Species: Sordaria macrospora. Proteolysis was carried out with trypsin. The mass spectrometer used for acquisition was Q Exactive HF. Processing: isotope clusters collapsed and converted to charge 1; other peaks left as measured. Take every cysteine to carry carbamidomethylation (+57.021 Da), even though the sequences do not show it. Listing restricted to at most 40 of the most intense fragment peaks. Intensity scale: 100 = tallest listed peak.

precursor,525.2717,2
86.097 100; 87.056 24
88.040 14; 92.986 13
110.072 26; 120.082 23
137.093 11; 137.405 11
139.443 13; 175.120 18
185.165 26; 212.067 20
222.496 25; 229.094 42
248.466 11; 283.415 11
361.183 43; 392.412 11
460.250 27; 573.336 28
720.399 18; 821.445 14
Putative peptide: NNTFLVGER (0.99)
Modifications: none; Monoisotopic mass: 1048.5302 Da; Precursor error: -1.2 ppm; Source protein: Uncharacterized protein (SMACR_02671, A0A8S9A356); Species: Sordaria macrospora; Observed mass: 1048.529 Da; Stretches of unproven order: G7-E8
Peak annotations:
- 86.10: imm L/I
- 87.06: a1
- 120.08: imm F
- 175.12: y1
- 212.07: b2-NH3
- 229.09: b2
- 361.18: y3
- 460.25: y4
- 573.34: y5
- 720.40: y6
- 821.45: y7